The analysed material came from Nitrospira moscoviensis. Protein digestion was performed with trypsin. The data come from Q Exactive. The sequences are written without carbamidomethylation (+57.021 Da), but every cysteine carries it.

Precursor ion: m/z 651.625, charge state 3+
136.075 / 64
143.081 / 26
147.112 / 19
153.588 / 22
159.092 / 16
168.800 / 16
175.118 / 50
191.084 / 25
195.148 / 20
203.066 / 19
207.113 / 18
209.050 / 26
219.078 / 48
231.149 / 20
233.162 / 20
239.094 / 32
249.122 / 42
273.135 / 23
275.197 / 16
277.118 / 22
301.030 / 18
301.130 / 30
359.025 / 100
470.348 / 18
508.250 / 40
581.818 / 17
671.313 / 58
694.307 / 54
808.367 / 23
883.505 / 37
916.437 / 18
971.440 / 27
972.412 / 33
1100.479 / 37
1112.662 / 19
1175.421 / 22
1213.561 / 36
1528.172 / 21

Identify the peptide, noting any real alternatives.
KFSDMMIEYHYGFER
ID confidence: 99%

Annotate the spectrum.
Y immonium (136.075), y1 (175.118), y4 (508.250), y5 (671.313), y6 (808.367), y7 (971.440), y8 (1100.479), y9 (1213.561)

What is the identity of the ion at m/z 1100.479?
The peak at m/z 1100.479 is y8: the last 8 residues (EYHYGFER), charge 1+.

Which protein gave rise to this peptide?
Putative SAM-dependent methyltransferase (NITMOv2_3497, A0A0K2GGA7), residues 256 to 270.

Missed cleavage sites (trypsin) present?
Missed cleavage count: 1; located after K1.

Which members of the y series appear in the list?
y1, y4, y5, y6, y7, y8 and y9.